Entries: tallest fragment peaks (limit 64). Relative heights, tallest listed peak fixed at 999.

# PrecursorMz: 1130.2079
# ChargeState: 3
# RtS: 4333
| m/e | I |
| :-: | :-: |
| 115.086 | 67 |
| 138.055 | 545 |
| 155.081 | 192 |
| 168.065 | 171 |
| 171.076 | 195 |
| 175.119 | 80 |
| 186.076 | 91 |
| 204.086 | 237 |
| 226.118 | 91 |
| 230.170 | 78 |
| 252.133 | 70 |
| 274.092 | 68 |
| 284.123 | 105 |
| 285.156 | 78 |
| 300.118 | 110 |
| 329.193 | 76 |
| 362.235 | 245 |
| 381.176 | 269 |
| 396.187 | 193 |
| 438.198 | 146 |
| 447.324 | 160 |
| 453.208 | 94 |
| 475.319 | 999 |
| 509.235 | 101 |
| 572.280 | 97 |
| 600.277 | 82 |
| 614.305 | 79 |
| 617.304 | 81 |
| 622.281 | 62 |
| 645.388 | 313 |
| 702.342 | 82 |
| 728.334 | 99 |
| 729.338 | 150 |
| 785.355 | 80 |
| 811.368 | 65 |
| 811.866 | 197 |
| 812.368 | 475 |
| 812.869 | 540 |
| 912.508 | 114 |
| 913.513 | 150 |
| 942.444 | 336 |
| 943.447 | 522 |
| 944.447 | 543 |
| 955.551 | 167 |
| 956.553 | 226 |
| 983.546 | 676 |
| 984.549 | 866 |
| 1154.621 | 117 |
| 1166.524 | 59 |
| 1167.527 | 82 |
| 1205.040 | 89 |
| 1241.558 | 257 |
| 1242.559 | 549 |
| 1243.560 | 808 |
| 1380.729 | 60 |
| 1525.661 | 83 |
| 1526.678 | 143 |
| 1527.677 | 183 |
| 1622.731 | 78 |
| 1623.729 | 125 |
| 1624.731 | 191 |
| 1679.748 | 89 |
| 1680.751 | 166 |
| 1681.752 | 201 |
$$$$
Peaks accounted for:
175.119	y1
329.193	y3
614.305	y6
942.444	y10
1241.558	y13
811.368	y17++
362.235	b1
475.319	b2
645.388	b4
912.508	b7
983.546	b8
812.368	y9-NH3
447.324	a2
955.551	a8
252.133	int. GPP
284.123	int. PGE
300.118	int. GEP(ox)
381.176	int. P(ox)GPP(ox)
396.187	int. P(ox)GPQ
438.198	int. P(ox)GPP(ox)G
453.208	int. P(ox)GPQG
509.235	int. P(ox)GPP(ox)GA
600.277	int. P(ox)GPQGF
Sequence: (tmtpro)-GLP(ox)GPP(ox)GAP(ox)GPQGFQGPPGEP(ox)GEP(ox)GASGPMGPR
Chance of being right: 0.25
Competing matches: (tmtpro)-GLP(ox)GPP(ox)GAPGPQGFQGPP(ox)GEP(ox)GEP(ox)GASGPMGPR [0.05]; none of these [0.70]

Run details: In terms of species, the sample is from Homo sapiens. Enzyme: trypsin. These are HCD spectra acquired on Orbitrap Exploris 480.